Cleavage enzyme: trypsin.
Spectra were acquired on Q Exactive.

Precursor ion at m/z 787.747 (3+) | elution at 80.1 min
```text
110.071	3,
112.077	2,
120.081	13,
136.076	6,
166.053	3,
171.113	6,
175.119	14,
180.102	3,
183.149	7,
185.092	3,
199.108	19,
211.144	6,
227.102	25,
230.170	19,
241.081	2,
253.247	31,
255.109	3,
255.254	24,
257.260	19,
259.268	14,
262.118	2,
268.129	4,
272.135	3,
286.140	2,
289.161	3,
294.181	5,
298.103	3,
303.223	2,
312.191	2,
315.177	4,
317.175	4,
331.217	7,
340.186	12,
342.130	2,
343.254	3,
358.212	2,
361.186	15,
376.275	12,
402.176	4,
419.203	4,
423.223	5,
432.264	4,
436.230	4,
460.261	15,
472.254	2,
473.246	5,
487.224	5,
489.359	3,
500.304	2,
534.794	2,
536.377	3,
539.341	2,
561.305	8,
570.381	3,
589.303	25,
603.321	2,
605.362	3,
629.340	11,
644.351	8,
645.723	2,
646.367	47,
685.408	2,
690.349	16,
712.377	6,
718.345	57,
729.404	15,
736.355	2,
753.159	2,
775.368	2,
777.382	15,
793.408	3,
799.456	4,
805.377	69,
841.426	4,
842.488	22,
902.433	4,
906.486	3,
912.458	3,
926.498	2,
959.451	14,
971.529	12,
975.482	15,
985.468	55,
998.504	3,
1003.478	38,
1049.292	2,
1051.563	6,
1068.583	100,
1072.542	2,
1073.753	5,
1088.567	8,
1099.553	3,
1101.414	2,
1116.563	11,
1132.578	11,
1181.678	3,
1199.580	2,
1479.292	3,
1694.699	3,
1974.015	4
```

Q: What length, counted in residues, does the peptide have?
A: A total of 18 residues.

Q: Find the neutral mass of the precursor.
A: M = (m/z − 1.00728) × 3 = 2360.219 Da.

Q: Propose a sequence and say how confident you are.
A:
  [TMT6plex]-TEEESPTLLPELM[Oxidation]PLFNR [99%]

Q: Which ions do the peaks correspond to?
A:
1068.583: y9-64
805.377: b5
718.345: b4
985.468: b7-18
646.367: y5
1003.478: b7
227.102: internal PE
589.303: b3
842.488: y7-64
199.108: internal PT
230.170: intact tag
690.349: a4
777.382: a5
729.404: y6-64
460.261: b2
975.482: a7
175.119: y1
120.081: immonium F
340.186: internal LPE
971.529: y8-64
629.340: y5-17
1132.578: y9
1116.563: b8
1088.567: a8
561.305: a3
331.217: b1
183.149: internal LP-28
171.113: internal PT-28
211.144: internal LP
294.181: internal PTL-18
487.224: internal PELM[Oxidation]
902.433: b6
436.230: y3
268.129: internal SPT-18
419.203: y3-17
432.264: a2
315.177: y5-17(2+)
272.135: y2-17
289.161: y2
793.408: y6
185.092: internal SP
906.486: y7
358.212: internal PLF
312.191: internal PTL
286.140: internal SPT
262.118: internal FN
472.254: internal PLFN
303.223: a1

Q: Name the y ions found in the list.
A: y1, y2, y3, y5, y6, y7 and y9.

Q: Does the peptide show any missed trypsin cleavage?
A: Missed sites: 0.

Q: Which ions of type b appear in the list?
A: b1, b2, b3, b4, b5, b6, b7 and b8.